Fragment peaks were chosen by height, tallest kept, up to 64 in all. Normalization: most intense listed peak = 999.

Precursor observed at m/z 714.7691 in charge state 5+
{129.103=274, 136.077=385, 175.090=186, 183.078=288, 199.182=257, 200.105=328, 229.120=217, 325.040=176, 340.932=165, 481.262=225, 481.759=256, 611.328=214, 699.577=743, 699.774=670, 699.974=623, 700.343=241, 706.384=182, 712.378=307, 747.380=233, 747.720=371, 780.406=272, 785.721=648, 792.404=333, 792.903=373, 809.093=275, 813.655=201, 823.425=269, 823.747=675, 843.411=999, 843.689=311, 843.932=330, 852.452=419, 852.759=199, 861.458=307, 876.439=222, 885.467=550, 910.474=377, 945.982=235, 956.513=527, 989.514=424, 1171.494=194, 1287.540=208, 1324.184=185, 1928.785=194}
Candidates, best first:
#1 AQGM[+15.9949]LKGSSLLIDSYVAHVGDDINLIMTHELGR | good, 90%
Modified residues: oxidation on M4
Intensity explained: 46%
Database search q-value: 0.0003
Protein: Fructose-1,6-bisphosphate aldolase/phosphatase (fbp, A0A1M6EZI1)
Position in protein: 31-63
Order not fixed by the main ion series: A1-Q2, G3-S9, S14-V16, H18-V19, G20-D21, D22-L25, H29-R33
Annotated peaks:
immonium Y: 136.08
b2-NH3: 183.08
b2: 200.11
y4-NH3²⁺: 229.12
y5: 611.33
y12²⁺: 706.38
y6: 712.38
y20³⁺: 747.38
y20³⁺ isotope: 747.72
y21³⁺: 785.72
y14²⁺: 792.40
y14²⁺ isotope: 792.90
y22³⁺: 823.43
y7: 843.41
b9: 876.44
y16²⁺: 910.47
y17²⁺: 945.98
y8: 956.51
b10: 989.51

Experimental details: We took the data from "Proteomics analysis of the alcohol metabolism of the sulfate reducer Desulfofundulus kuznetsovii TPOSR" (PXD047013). Sample: Desulfofundulus sp. TPOSR. Sample details: strain: TPOSR (DSM 110707); genome: GCF_011393055.1; material: cells; treatment: lactate (20 mM) as electron donor; time: mid-exponential phase. Protease used: trypsin. These are HCD spectra acquired on Orbitrap Exploris 480.